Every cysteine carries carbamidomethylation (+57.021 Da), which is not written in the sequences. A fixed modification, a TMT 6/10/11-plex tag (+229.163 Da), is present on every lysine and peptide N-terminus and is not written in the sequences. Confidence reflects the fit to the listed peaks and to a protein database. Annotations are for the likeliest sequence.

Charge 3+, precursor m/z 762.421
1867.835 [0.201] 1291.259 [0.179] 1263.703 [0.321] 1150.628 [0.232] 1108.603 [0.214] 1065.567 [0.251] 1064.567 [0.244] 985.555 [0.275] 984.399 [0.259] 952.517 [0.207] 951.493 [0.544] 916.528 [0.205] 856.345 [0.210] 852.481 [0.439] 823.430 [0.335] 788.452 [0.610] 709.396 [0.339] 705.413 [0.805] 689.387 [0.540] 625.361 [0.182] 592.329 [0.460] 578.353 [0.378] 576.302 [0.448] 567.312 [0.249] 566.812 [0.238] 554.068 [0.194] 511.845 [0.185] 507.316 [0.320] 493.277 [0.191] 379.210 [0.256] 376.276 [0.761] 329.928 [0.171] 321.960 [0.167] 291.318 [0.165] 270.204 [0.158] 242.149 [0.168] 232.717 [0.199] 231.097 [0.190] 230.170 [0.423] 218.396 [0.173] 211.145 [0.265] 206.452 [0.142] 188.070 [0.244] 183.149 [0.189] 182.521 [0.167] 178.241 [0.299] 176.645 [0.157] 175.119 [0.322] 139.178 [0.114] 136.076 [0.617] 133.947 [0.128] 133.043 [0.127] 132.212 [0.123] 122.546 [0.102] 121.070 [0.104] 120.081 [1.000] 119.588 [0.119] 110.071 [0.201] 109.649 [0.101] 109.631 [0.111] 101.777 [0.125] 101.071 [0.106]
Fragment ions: 120.08 imm. F; 705.41 b4+; 951.49 y8+; 592.33 b3+; 852.48 b5+; 230.17 cleaved tag; 823.43 y7+; 175.12 y1+; 1065.57 y9+ iso1; 1064.57 y9+; 1108.60 b7+; 101.07 imm. Q
Top hit: TFNLFQQLIQSSFVVER
Confidence: very high
Other candidates: nothing close
Molecular formula: C103[13C]4H166N25[15N]O29
Theoretical neutral mass: 2284.2419 Da
Matched intensity: 30%
Cleavages seen: 8 of 16
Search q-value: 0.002
Organism: Felis catus

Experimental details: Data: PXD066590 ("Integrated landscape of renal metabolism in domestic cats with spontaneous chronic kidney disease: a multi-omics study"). The sample analysed here came from Felis catus. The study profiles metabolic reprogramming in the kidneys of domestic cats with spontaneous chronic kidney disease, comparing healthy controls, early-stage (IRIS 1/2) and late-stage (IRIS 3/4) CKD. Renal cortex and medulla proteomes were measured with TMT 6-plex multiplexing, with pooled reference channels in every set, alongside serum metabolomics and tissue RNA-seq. Experimental condition: material: kidney medulla. Enzyme: trypsin. Mass spectrometer: Orbitrap Fusion Lumos.